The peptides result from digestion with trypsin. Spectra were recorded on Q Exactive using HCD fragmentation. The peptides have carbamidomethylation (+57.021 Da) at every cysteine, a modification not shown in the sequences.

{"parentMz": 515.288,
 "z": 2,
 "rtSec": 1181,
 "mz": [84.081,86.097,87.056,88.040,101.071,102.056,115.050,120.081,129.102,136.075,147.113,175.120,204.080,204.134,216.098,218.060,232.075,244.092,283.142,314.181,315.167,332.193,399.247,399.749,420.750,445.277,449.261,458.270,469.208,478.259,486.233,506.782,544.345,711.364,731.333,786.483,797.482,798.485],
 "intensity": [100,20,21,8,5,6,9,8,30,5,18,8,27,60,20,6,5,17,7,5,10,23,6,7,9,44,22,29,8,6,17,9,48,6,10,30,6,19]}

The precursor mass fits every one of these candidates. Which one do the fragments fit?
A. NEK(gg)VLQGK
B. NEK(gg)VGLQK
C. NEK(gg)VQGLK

Answer: A

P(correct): 0.99
Identified fragments: imm(K-NH3) 84.081 | imm(L/I) 86.097 | a1 87.056 | imm(Q) 101.071 | imm(E) 102.056 | y1-H2O 129.102 | y1 147.113 | y2 204.134 | a2 216.098 | b2 244.092 | y3-H2O 314.181 | y3-NH3 315.167 | y3 332.193 | y4 445.277 | y7-H2O(2+) 449.261 | y7(2+) 458.270 | b3-NH3 469.208 | b3 486.233 | y5 544.345 | y6 786.483